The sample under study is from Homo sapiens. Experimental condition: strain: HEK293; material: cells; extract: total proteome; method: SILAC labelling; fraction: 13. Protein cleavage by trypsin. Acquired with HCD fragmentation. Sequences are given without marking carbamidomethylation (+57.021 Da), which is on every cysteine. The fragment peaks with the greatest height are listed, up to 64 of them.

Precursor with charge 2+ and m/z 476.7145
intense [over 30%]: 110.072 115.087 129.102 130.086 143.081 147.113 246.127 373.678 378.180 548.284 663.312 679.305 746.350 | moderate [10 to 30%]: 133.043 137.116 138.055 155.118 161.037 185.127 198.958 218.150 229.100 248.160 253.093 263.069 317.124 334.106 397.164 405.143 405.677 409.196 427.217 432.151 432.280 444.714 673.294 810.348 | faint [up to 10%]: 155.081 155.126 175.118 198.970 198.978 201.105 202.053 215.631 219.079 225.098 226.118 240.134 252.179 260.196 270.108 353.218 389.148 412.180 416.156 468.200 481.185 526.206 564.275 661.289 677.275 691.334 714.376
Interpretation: AAM(ox)DAVCAK (99%)
Modifications: oxidation on M3 | Molecular formula: C37H65N11O14S2 | Monoisotopic mass: 951.4154 Da | Matched intensity: 56% | Organism: Homo sapiens | Order not fixed by the main ion series: A5-V6
Matched peaks: 147.11 is y1 | 218.15 is y2 | 378.18 is y3 | 548.28 is y5 | 663.31 is y6 | 810.35 is y7 | 405.68 is y7^2+ | 143.08 is b2 | 405.14 is b4 | 129.10 is y1-H2O | 130.09 is y1-NH3 | 746.35 is y7-CH4SO | 373.68 is y7-CH4SO^2+ | 397.16 is y7-NH3^2+ | 226.12 is b3-CH4SO | 412.18 is b5-CH4SO | 115.09 is a2 | 444.71 is prec-CH4SO^2+ | 468.20 is prec-NH3^2+ | 334.11 is internal AM(ox)D | 133.04 is Imm-C(cam)